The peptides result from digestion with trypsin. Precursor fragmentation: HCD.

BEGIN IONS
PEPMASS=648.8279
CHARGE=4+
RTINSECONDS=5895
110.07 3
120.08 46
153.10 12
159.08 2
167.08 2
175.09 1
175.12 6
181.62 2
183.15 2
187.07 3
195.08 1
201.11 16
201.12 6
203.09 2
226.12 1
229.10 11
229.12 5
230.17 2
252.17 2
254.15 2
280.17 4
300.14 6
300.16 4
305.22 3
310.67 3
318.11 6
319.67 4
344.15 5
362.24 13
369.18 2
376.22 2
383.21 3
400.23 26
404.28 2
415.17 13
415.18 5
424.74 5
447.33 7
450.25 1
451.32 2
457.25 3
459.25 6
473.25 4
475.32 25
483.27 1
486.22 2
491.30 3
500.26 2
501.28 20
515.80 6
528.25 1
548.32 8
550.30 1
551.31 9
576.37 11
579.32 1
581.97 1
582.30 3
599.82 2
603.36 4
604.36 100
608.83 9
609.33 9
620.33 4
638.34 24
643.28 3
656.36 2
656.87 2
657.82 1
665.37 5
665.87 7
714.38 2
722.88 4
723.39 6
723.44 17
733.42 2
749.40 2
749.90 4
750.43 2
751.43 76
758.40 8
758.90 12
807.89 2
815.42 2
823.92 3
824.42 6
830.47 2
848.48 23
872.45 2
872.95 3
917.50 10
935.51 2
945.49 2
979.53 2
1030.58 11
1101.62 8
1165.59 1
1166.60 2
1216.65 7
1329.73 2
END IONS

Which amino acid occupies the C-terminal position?
Arginine, symbol R.

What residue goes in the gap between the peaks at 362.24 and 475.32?
Peak-to-peak difference 113.08; matches leucine or isoleucine (L/I), residue mass 113.08.

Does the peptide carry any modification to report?
Reportable modification: yes; a TMTpro tag on the N-terminus and phosphorylation on S13.

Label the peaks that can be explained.
y1 +R (175.12), y3 +PQ (400.23), y4 +T (501.28), y5 +H (638.34), y5(2+) (319.67), y7(2+) +PI (424.74), y11(2+) (657.82), b1 +[TMTpro]-G (362.24), b2 +I (475.32), b3 +E (604.36), b4 +F (751.43), b6 +PM (979.53), b8 +AD (1165.59), y3-NH3 (383.21), y4-H2O (483.27), y5-H2O (620.33), y5-H2O(2+) (310.67), y8-H3PO4 (917.50), y8-H3PO4(2+) (459.25), y9-H3PO4 (1030.58), y9-H3PO4(2+) (515.80), y10-H3PO4 (1101.62), y10-H3PO4(2+) (551.31), y11-H3PO4 (1216.65), y11-H3PO4(2+) (608.83), y12-H3PO4 (1329.73), y12-H3PO4(2+) (665.37), y13-H3PO4(2+) (722.88), y14-H3PO4(2+) (758.40), y15-H3PO4(2+) (823.92), y16-H3PO4(2+) (872.45), b4-H2O (733.42), a2 (447.33), a3 (576.37), a4 (723.44), internal-AD-CO (159.08), internal-MA-CO (175.09), internal-AD (187.07), internal-PM-CO (201.11), internal-DL-CO (201.12), internal-MA (203.09), internal-PQ (226.12), internal-PM (229.10), internal-DL (229.12), internal-PMA (300.14), internal-ADL (300.16), internal-MAD (318.11), internal-DLD (344.15), internal-PMAD (415.17), internal-ADLD (415.18), internal-PMADL (528.25), internal-PMADLD (643.28), imm H (110.07), imm F (120.08), tag ion (305.22), y11-H3PO4(2+) M+1 (609.33), y12-H3PO4(2+) M+1 (665.87), y13-H3PO4(2+) M+1 (723.39), y14-H3PO4(2+) M+1 (758.90), y16-H3PO4(2+) M+1 (872.95), b8 M+1 (1166.60)

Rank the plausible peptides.
1. [TMTpro]-GIEFPMADLDALS[Phospho]PIHTPQR (98%)

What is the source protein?
TOM1-like protein 2 (Tom1l2, Q5SRX1), residues 148 to 167.

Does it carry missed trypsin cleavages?
Missed cleavages: none.